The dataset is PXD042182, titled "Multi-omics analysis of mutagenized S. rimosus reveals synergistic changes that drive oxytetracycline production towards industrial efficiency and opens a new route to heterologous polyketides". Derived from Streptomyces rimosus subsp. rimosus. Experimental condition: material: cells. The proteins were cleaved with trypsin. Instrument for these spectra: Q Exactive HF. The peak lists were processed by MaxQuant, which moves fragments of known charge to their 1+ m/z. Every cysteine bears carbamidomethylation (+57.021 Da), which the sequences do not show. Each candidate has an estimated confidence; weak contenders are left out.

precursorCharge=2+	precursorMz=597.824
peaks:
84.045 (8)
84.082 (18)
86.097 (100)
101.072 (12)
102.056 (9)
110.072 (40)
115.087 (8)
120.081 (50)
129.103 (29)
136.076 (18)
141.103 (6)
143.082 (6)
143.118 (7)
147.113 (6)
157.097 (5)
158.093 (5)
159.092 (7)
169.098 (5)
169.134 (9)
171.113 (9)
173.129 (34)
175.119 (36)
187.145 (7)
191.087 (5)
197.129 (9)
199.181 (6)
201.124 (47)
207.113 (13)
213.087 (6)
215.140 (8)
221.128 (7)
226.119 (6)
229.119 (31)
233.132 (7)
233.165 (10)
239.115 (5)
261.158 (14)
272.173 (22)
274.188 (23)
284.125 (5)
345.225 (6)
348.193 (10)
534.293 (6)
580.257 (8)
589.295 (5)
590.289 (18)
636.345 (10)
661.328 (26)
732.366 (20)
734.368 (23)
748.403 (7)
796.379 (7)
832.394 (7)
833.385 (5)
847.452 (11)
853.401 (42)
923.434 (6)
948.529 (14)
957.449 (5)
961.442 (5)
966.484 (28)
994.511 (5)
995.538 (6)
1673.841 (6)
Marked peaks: 147.113 [y1]; 261.158 [y2]; 534.293 [y5]; 734.368 [y7]; 847.452 [y8]; 994.511 [y9]; 201.124 [b2]; 348.193 [b3]; 129.103 [y1-H2O]; 173.129 [a2]; 84.045 [Imm-E-H2O]; 84.082 [Imm-K-NH3]; 86.097 [Imm-L/I]; 102.056 [Imm-E]; 120.081 [Imm-F]
Candidate sequences:
#1 SLFIAESSVNK [0.99]
PTMs: none; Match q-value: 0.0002; Organism: Streptomyces rimosus; Neutral mass: 1193.633 Da; Residues the ladder does not order: S1-L2, A5-E6, S7-V9